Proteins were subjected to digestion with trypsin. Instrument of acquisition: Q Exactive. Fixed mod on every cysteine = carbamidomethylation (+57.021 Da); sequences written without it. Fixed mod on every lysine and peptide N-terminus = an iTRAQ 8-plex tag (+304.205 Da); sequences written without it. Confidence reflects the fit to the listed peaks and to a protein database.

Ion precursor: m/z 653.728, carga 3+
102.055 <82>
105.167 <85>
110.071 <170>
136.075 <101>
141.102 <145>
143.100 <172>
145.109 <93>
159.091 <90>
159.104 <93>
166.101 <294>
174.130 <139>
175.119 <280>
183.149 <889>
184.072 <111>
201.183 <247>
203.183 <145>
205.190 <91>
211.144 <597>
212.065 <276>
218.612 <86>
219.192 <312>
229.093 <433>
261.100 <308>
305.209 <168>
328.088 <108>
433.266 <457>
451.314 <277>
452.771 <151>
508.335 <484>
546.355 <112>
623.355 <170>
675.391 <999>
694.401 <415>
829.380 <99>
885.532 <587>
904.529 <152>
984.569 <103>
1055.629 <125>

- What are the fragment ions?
    451.314 y1
  508.335 y2
  623.355 y3
  694.401 y4
  904.529 y6
  452.771 y6^2
  433.266 b1
  546.355 b2
  675.391 b3
  885.532 b5
  1055.629 b7
  183.149 PL-28 internal
  211.144 PL internal
  102.055 Imm-E
  305.209 tag ion

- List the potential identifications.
  QLEPLVAPLADGK
Certainty: 99%

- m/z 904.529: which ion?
  The ion observed at m/z 904.529 is y6. It represents the last 6 residues (PLADGK), charge 1+.

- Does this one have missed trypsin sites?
  Missed cleavages: none.